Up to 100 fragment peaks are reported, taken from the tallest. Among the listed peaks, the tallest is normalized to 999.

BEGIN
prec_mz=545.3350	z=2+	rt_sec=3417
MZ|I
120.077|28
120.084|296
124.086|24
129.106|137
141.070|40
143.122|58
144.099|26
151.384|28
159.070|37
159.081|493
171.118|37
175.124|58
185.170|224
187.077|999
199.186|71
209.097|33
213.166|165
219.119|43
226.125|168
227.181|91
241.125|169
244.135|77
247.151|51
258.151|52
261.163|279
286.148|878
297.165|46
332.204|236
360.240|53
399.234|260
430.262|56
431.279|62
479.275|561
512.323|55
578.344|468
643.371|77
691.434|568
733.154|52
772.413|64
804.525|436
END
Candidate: [Acetyl]-SRIIFKQR
Assignment confidence: good, 95%
Close rivals: none
Modified residues: acetylation on the N-terminus
Chemical formula: C49H84N16O12
Backbone bonds with an ion: 4 of 7
Neutral mass: 1088.655 Da
Peak annotations: 120.084 (immonium F), 258.151 (a2), 286.148 (b2), 399.234 (b3), 431.279 (y3), 512.323 (b4), 578.344 (y4), 691.434 (y5), 804.525 (y6)

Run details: Sample organism: Homo sapiens. These are HCD spectra.